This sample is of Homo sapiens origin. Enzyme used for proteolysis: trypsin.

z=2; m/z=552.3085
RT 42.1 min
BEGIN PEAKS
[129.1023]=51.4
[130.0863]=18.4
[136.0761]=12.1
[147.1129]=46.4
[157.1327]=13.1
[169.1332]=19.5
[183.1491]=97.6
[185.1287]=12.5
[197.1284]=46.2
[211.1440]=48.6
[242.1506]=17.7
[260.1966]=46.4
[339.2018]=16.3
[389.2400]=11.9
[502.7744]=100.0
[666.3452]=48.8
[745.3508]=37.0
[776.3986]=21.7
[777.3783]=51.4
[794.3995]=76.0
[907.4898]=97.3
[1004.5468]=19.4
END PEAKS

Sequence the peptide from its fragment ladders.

Precursor m/z 552.3085, charge 2+, neutral mass 1102.602 Da.

We read the y series from the C-terminus, starting from water plus a proton (19.018):
y1 147.1129: +128.0951 = K
y2 260.1966: +113.0837 = L/I
y3 389.2400: +129.0434 = E
y5 666.3452: +277.1052 = a gap (could be N + Y, in either order)
y6 794.3995: +128.0543 = Q
y7 907.4898: +113.0903 = L/I
y8 1004.5468: +97.0570 = P
End of the y ladder to MH+: 99.06 = V

So far the sequence reads VPLQ[277.1052 Da]ELK, with masses in place of the unread parts. L stands for leucine or isoleucine, which have the same mass.

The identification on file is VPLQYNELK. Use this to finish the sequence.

Gap 277.1052 -> YN (277.106)
Peptide mass: 1102.602 Da (calculated).

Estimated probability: 99%
Labelled peaks:
129.1023  y1-H2O
130.0863  y1-NH3
136.0761  imm Y
147.1129  y1
169.1332  a2
183.1491  internal PL-CO
197.1284  b2
211.1440  internal PL
242.1506  internal LQ
260.1966  y2
339.2018  internal PLQ
389.2400  y3
502.7744  y8 2+
666.3452  y5
745.3508  internal PLQYNE
776.3986  y6-H2O
777.3783  y6-NH3
794.3995  y6
907.4898  y7
1004.5468  y8